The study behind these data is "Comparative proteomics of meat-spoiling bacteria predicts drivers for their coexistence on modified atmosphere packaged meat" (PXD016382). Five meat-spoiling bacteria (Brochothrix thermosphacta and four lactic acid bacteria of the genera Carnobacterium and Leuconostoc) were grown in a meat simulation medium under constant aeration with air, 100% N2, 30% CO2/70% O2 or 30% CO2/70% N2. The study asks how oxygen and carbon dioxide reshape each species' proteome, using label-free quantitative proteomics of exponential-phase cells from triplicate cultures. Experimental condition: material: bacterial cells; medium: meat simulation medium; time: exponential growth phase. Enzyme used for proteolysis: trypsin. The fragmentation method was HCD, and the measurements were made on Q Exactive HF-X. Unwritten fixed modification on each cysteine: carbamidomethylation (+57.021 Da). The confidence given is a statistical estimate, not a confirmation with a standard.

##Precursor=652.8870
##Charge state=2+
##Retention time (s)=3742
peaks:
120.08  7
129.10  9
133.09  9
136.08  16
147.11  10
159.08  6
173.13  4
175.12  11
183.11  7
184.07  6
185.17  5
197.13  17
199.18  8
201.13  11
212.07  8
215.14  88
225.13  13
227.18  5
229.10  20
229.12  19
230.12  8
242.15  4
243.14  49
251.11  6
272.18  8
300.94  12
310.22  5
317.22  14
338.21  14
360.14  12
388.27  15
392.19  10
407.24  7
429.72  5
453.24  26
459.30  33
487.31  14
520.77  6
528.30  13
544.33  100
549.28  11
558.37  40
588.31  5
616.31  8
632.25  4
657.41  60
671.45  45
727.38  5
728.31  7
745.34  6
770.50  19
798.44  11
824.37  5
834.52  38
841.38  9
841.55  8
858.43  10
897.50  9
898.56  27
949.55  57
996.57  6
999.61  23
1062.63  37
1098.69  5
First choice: ELLDYLVAAGLK
Probability: 99%
Also possible: none in contention
Molecular formula: C61H101N13O18
Explained intensity: 51%
Bond coverage: 8 of 11
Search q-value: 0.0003
From protein: Manganese transport regulator (RAK27_06355, A0AAW9K1T2)
Precursor neutral mass: 1303.759 Da
Labelled peaks: 147.11 is y1; 317.22 is y3; 459.30 is y5; 558.37 is y6; 671.45 is y7; 834.52 is y8; 949.55 is y9; 1062.63 is y10; 243.14 is b2; 129.10 is y1-H2O; 225.13 is b2-H2O; 338.21 is b3-H2O; 453.24 is b4-H2O; 616.31 is b5-H2O; 215.14 is a2; 199.18 is internal-LL-CO; 201.13 is internal-LD-CO; 227.18 is internal-LL; 229.12 is internal-LD; 242.15 is internal-VAA; 392.19 is internal-LDY; 136.08 is imm. Y
Probable co-eluting peptide: NNMANSLLVTGAILGVNVR, 3+, precursor 652.70. Ions: 175.12 is y1; 229.10 is b2; 360.14 is b3; 487.31 is y4; 544.33 is y5; 632.25 is b6; 657.41 is y6; 745.34 is b7; 770.50 is y7; 858.43 is b8; 898.56 is y9; 999.61 is y10